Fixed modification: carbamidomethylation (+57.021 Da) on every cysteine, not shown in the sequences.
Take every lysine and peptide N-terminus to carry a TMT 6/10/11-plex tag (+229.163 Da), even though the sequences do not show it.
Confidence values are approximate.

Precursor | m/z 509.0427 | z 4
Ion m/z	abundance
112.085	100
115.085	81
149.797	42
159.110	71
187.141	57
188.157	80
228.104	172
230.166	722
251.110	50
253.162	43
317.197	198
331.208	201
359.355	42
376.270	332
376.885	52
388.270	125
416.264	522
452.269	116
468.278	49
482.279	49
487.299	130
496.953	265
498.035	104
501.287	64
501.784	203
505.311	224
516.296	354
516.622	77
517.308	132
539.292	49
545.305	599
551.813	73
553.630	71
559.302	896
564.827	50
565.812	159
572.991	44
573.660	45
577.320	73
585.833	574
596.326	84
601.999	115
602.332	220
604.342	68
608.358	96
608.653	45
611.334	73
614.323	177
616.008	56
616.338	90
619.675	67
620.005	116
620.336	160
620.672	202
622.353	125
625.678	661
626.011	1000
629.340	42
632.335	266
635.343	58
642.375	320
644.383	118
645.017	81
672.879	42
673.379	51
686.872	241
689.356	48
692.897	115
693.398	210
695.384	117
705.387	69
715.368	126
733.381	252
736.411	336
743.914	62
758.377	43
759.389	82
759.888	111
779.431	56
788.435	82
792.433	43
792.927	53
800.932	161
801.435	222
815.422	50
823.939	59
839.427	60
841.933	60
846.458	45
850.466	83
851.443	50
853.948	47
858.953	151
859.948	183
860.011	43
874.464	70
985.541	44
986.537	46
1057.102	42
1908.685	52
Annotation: y(1) +K = 376.270, y(2) +E = 505.311, y(2)++ = 253.162, y(3)++ +R = 331.208, y(5)++ +LE = 452.269, y(6)++ +Q = 516.296, y(10)+++ = 496.953, y(12)+++ +VE = 572.991, b(1) +S = 317.197, b(2) +V = 416.264, b(3) +E = 545.305, b(4) +S = 632.335, b(5) +T = 733.381, b(6) +L = 846.458, b(7)++ +R = 501.784, b(8)++ +Q = 565.812, b(9)++ +L = 622.353, b(10)++ +E = 686.872, y(2)-H2O = 487.299, y(3)-NH3 = 644.383, y(7)-NH3++ = 585.833, y(8)-NH3++ = 642.375, y(9)-NH3++ = 692.897, y(10)-NH3++ = 736.411, y(11)-NH3++ = 800.932, y(12)-NH3++ = 850.466, b(4)-H2O = 614.323, b(5)-H2O = 715.368, b(7)-NH3 = 985.541, a(2) = 388.270, a(3) = 517.308, a(4) = 604.342, a(5) = 705.387, immonium R-NH3 = 112.085, intact tag = 230.166, y(11)-NH3++ isotope = 801.435, b(7)-NH3 isotope = 986.537
Candidate sequences:
  SVESTLRQLEREK [99%]
Matched intensity: 52%
Bond coverage: 12 of 12
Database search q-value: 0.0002
Protein's organism: Mus musculus

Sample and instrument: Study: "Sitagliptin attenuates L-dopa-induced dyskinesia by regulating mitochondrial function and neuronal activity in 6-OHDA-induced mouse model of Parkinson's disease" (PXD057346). The sample analysed here came from Mus musculus. Experimental condition: run type: fraction series; material: striatum; mixed conditions: vehicle + L-dopa and sitagliptin + L-dopa; fraction: fraction 05. The digesting enzyme was trypsin. For these measurements the instrument was Orbitrap Exploris 240 and fragmentation was done by HCD.